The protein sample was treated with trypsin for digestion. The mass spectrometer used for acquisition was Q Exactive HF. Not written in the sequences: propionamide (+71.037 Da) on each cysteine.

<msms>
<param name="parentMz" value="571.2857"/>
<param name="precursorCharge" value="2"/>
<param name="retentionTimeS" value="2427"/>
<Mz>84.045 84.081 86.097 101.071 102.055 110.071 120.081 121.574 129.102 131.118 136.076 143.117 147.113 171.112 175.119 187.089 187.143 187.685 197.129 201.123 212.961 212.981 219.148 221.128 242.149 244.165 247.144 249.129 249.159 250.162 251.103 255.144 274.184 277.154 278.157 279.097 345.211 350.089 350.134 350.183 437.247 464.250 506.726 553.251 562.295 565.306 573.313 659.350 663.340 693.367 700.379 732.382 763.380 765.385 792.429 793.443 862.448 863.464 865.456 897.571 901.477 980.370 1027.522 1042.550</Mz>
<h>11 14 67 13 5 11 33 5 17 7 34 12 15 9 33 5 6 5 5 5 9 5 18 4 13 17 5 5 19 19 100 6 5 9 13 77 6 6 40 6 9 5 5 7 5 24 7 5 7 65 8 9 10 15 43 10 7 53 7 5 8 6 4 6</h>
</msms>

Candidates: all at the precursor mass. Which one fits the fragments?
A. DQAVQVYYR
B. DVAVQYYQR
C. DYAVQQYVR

Option C: DYAVQQYVR.

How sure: confident, 99%
Assigned peaks: 84.045 -> Q-NH3 immonium, 101.071 -> Q immonium, 136.076 -> Y immonium, 143.117 -> int(AV-CO), 171.112 -> int(AV), 175.119 -> y1, 251.103 -> a2, 274.184 -> y2, 279.097 -> b2, 350.134 -> b3, 437.247 -> y3, 565.306 -> y4, 693.367 -> y5, 792.429 -> y6, 863.464 -> y7